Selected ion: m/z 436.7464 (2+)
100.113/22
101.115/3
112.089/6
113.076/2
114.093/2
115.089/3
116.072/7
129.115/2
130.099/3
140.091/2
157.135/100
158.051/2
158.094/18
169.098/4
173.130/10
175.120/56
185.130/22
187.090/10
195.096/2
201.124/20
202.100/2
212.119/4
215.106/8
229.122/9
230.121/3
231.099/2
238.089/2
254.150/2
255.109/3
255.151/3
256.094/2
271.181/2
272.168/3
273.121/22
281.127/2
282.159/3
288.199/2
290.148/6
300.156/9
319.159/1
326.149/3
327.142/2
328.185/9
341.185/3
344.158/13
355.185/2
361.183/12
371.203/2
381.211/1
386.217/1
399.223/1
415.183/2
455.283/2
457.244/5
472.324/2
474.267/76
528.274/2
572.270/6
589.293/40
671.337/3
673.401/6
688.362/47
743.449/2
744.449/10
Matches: {"AIVDLADR": "99%"}
Mods: none; Formula: C37H65N11O13; Monoisotopic mass: 871.4763 Da; Error: +2.2 ppm; Explained intensity: 72%; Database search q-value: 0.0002; From protein: Dihydrolipoyllysine-residue acetyltransferase component of pyruvate dehydrogenase complex (aceF, Q8NNJ2); Protein's organism: Corynebacterium glutamicum; Measured neutral mass: 871.478 Da; Residues the ladder does not order: A1-I2
Fragment assignments:
R immonium	129.115
a2	157.135
y1-NH3	158.094
y1	175.120
b2	185.130
y4-NH3^2	229.122
y2-NH3	273.121
y2	290.148
internal DLA	300.156
internal IVD	328.185
y3-NH3	344.158
y3	361.183
b4-H2O	381.211
b4	399.223
internal DLAD	415.183
y4-NH3	457.244
y4	474.267
y5-NH3	572.270
y5	589.293
y6-NH3	671.337
y6	688.362

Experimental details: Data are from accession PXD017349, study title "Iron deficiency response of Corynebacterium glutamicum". The material is from Corynebacterium glutamicum ATCC 13032. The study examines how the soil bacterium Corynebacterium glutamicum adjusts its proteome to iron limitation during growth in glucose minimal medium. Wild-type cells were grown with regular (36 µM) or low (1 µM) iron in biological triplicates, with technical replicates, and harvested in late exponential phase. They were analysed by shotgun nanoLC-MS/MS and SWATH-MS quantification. Sample details: strain: ATCC 13032; genotype: wild type; material: cells; medium: glucose minimal medium; time: late exponential phase; treatment: regular iron; dose: 36 µM iron. For digestion, trypsin was used. Instrument: TripleTOF 6600.